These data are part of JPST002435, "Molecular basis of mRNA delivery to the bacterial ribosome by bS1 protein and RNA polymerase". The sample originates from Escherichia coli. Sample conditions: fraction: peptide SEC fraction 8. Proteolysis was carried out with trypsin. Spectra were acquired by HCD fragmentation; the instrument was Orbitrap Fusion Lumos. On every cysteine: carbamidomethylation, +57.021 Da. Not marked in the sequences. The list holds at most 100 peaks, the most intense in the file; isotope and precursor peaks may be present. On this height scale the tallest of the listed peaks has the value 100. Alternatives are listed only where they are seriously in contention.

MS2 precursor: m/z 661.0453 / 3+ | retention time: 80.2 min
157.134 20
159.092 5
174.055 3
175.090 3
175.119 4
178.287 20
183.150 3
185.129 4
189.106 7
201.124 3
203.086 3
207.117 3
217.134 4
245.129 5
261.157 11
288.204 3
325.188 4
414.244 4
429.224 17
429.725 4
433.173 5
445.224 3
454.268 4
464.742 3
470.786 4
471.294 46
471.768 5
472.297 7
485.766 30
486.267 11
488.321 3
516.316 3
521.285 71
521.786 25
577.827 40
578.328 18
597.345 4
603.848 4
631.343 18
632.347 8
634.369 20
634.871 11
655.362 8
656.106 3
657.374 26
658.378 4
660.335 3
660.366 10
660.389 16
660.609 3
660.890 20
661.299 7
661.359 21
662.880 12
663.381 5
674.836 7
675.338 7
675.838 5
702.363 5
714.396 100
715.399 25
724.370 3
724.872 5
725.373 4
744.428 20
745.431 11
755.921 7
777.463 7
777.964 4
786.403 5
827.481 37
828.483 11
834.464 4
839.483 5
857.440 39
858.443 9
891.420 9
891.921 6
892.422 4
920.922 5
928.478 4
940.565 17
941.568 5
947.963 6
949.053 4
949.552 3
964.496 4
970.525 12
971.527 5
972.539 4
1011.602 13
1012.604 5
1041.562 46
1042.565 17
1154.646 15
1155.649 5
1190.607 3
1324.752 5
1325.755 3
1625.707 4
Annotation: y6 at 714.396; b11 2+ at 521.285; y4 at 471.294; b11 at 1041.562; b12 2+ at 577.827; b9 at 857.440; y7 at 827.481; b10 2+ at 485.766; y5 at 657.374; b11 2+ 13C at 521.786; y6 13C at 715.399; internal-AI-CO at 157.134; b13 2+ at 634.369; b12 2+ 13C at 578.328; y8 at 940.565; b11 13C at 1042.565; b9 2+ at 429.224; b12 at 1154.646; y9 at 1011.602; b10 at 970.525; b14 2+ at 662.880; b10 2+ 13C at 486.267; y2 at 261.157; y7 13C at 828.483; b13 2+ 13C at 634.871; b9 13C at 858.443; b7 at 655.362; b15 2+ at 755.921; y4 13C at 472.297; b12 13C at 1155.649; Imm-W at 159.092; b10 13C at 971.527; b14 at 1324.752; b8 at 786.403; y8 13C at 941.568; y9 13C at 1012.604; b14 2+ 13C at 663.381; y5 13C at 658.378; b9 2+ 13C at 429.725; y8 2+ at 470.786; y4-NH3 at 454.268; internal-AI at 185.129; internal-PIMAIA at 597.345; internal-PIN at 325.188; y7 2+ at 414.244; b10 13C2 at 972.539; a2 at 175.090; b2 at 203.086; b14 13C at 1325.755; b5 at 445.224
Match: AMGGKPIMAIAILGWPINK - firm
Modified residues: none
Molecular formula: C92H153N23O21S2
Intensity explained: 71%
Bond coverage: 12 of 18
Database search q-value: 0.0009
Taxon: Escherichia coli